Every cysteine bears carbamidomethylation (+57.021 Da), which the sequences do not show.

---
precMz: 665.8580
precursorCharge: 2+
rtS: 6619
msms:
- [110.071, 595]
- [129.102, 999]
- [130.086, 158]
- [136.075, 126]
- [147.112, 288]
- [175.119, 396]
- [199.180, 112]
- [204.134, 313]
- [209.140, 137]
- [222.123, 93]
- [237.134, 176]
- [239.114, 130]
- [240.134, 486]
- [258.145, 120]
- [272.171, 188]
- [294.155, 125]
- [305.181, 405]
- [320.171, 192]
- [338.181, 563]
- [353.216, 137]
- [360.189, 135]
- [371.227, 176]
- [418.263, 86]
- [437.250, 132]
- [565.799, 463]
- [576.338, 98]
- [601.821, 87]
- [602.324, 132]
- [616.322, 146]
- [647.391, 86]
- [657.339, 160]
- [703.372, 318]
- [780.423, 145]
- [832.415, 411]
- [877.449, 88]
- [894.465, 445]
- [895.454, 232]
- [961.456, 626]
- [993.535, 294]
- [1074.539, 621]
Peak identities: 147.11 y1, 204.13 y2, 305.18 y3, 418.26 y4, 576.34 y6, 780.42 y8, 894.47 y9, 993.54 y10, 565.80 y11(2+), 616.32 y12(2+), 338.18 b3, 437.25 b4, 129.10 y1-H2O, 130.09 y1-NH3, 320.17 b3-H2O, 657.34 precursor-NH3(2+), 209.14 internal HV-CO, 237.13 internal HV, 239.11 internal TH, 110.07 imm H
Peptide call: VTHVNGFGTITGK (confident, 99%)
Theoretical neutral mass: 1329.7041 Da; Error: -2.0 ppm; Protein: Dihydrolipoyl dehydrogenase (dldh, Q803L1); Precursor neutral mass: 1329.701 Da
Likely interfering peptide: EKLEETAENLR, 2+, precursor 666.34. Ions: 175.12 y1, 258.15 b2, 371.23 b3, 602.32 y5, 703.37 y6, 832.42 y7, 961.46 y8, 1074.54 y9

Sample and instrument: This one is from Danio rerio. Recorded for this sample: material: whole brain homogenate. The peptides come from proteins digested with trypsin. MS used: Q Exactive.